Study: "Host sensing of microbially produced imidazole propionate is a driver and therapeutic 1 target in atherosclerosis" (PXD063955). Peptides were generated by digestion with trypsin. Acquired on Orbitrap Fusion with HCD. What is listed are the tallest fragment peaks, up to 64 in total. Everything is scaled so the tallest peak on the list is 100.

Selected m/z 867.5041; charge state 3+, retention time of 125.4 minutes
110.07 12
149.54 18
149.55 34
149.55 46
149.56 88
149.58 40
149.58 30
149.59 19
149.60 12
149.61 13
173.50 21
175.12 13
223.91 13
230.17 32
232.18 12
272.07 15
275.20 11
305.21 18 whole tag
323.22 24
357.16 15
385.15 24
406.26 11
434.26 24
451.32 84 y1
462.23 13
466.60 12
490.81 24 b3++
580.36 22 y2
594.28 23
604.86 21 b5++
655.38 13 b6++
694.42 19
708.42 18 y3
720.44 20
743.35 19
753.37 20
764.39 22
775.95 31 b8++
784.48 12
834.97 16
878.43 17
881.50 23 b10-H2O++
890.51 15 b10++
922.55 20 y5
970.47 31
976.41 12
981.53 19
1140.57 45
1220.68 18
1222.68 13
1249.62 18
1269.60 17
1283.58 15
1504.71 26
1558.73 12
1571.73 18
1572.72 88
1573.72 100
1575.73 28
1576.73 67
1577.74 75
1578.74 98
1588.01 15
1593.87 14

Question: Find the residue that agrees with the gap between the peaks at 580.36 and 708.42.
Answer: The observed gap, 128.06, agrees with the residue mass of glutamine (Q), 128.06.

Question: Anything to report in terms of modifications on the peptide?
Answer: Yes. Reportable: a TMTpro tag on the N-terminus, a TMTpro tag on K2 and a TMTpro tag on K14.

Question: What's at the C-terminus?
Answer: Lysine, i.e. K.

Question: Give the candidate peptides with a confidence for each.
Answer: (+304.21)-QK(+304.21)DVETLQQTIQEK(+304.21) (confidence 99%)
Likely also present: (+304.21)-C(+57.02)EGINISGNFYR/2 at m/z 867.43, with y1 175.12, y6 743.35, b4 764.39, b5 878.43, y10 1140.57, b9 1249.62